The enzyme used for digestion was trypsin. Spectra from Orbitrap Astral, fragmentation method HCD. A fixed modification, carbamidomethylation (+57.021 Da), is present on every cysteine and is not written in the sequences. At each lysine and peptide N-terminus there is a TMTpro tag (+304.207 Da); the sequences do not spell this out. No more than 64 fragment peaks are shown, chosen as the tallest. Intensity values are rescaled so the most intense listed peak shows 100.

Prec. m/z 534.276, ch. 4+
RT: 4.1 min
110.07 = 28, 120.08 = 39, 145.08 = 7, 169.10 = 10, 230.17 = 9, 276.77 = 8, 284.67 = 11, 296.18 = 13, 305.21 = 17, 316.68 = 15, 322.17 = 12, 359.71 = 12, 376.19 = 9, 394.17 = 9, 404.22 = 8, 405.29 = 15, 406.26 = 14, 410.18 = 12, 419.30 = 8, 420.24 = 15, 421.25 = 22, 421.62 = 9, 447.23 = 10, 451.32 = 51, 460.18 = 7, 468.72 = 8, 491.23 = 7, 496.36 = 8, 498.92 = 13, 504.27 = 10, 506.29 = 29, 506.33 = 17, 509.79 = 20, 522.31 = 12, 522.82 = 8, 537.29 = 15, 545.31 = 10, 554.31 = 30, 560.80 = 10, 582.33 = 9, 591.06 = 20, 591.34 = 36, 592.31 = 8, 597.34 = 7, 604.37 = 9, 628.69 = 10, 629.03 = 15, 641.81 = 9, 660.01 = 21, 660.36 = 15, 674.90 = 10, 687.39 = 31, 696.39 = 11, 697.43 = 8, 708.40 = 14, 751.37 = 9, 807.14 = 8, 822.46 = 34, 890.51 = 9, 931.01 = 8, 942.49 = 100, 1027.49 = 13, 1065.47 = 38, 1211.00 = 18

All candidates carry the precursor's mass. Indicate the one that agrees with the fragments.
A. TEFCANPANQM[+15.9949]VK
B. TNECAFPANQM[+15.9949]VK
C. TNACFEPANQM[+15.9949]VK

C (TNACFEPANQM[+15.9949]VK). The b and y ion matches total 5 for A, 5 for B and 7 for C.

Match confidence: almost certain
Marked peaks: immonium F (120.08) | intact tag (305.21) | b1 (406.26) | y1 (451.32) | y7-CH4SO++ (522.31) | y7++ (554.31) | b3 (591.34) | y3 (697.43) | b4 (751.37) | b6 (1027.49)